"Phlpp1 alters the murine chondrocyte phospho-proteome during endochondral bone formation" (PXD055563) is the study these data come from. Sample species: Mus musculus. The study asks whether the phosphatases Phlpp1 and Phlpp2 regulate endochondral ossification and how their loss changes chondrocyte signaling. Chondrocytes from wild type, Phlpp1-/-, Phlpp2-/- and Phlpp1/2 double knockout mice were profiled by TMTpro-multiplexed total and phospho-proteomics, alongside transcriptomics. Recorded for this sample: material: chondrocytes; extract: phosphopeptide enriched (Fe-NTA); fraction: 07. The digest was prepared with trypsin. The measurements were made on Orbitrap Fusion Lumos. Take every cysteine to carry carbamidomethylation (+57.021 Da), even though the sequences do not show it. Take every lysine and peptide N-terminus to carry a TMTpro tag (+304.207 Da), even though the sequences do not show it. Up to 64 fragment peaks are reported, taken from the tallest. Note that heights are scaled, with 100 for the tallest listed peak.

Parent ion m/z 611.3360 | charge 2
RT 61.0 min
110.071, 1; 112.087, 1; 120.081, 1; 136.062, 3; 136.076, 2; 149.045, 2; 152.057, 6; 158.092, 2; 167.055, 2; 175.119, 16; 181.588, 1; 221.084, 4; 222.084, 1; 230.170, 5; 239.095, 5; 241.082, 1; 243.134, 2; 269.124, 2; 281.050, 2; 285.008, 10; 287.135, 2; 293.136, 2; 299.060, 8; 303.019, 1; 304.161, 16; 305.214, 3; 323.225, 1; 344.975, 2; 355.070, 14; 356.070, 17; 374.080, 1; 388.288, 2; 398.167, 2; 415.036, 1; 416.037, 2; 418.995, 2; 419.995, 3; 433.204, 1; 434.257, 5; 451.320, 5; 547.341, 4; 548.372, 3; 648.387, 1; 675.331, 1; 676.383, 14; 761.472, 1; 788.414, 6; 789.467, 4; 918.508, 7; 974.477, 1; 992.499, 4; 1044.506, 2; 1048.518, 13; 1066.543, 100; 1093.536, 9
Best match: ELEIEER
ID confidence: 0.99
Lower-ranked matches: none
Modified residues: only the fixed ones | Calculated monoisotopic mass: 1220.6573 Da | Error: +0.1 ppm | Share of listed intensity explained: 26% | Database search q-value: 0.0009 | Taxon: Mus musculus | Observed mass: 1220.657 Da
Fragment matches: imm R-NH3 112.087, y1-NH3+ 158.092, y1+ 175.119, y2-NH3+ 287.135, y2+ 304.161, whole tag 305.214, y3+ 433.204, b1+ 434.257, b2+ 547.341, a3+ 648.387, y5+ 675.331, b3+ 676.383, a4+ 761.472, y6+ 788.414, b4+ 789.467, b5+ 918.508